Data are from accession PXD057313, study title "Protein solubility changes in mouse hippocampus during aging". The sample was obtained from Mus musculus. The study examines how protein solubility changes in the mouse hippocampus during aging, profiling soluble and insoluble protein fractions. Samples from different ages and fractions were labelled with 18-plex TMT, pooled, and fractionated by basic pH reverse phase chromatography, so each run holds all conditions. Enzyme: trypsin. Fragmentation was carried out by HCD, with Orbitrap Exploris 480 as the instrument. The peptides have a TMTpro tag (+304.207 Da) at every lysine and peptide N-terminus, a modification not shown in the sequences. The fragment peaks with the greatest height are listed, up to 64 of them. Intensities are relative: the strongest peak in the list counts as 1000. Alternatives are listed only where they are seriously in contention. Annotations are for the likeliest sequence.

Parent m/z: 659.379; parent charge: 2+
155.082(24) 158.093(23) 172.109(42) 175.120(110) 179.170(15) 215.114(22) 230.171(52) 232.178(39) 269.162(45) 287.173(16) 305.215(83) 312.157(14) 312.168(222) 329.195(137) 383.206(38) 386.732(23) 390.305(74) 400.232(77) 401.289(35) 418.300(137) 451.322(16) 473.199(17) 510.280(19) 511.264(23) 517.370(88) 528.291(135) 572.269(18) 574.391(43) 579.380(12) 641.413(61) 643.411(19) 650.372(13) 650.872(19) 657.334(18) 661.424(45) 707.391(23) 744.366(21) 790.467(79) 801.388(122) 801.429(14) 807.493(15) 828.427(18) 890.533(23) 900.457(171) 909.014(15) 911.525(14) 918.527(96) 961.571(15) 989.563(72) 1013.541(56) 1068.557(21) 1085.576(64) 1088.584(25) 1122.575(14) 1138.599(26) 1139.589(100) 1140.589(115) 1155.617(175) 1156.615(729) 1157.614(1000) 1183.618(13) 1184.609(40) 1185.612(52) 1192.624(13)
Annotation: y1 +R (175.120), y3 +PG (329.195), y4 +A (400.232), y5 +Q (528.291), y6 +E (657.334), y7 +S (744.366), y8 +G (801.388), y9 +V (900.457), b1 +L (418.300), b2 +V (517.370), b3 +G (574.391), b4 +S (661.424), b5 +E (790.467), b6 +Q (918.527), b7 +A (989.563), y1-NH3 (158.093), y2-NH3 (215.114), y3-NH3 (312.168), y4-NH3 (383.206), y5-NH3 (511.264), b4-H2O (643.411), a1 (390.305), a6 (890.533), a7 (961.571), prec-H2O 2+ (650.372), intact tag (305.215), prec-H2O 2+ isotope (650.872)
Proposed sequence: LVGSEQAPGR [confident, 99%]
Modified residues: only the fixed ones
Calculated mass: 1316.7373 Da
Matched intensity: 39%
Bonds covered: 8 of 9
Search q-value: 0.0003
From protein: Rab-like protein 6 (Rabl6, Q5U3K5)
Position in protein: 8-17
Species: Mus musculus
Neutral mass: 1316.743 Da
Order not fixed by the main ion series: P8-G9